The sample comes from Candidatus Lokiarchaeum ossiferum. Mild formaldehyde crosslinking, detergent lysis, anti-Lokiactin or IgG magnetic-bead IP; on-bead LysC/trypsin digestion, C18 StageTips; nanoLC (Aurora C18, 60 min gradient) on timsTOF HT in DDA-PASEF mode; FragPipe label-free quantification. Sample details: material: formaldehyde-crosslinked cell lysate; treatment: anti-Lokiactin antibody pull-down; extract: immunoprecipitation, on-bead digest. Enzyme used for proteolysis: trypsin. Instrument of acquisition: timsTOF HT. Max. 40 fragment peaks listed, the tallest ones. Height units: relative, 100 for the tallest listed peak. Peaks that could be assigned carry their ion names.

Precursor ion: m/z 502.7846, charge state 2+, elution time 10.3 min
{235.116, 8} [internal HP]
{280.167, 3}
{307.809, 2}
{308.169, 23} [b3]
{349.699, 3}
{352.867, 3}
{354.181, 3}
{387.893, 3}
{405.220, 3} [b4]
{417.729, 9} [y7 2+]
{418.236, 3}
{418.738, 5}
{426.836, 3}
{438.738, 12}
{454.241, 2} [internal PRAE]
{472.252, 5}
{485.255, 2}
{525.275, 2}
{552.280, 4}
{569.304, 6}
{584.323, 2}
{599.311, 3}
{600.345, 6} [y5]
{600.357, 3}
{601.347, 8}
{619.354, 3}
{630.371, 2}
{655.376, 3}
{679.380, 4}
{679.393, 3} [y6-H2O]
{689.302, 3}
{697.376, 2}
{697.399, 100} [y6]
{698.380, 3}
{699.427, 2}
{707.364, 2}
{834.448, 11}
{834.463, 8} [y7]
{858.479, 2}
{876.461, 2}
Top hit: VAHPPRAEK - 90%
Molecular formula: C44H73N15O12; Theoretical neutral mass: 1003.5563 Da; Cleavages seen: 3 of 8; Taxon: Candidatus Lokiarchaeum; Neutral mass: 1003.555 Da; Order taken from the database: V1-A2, P5-K9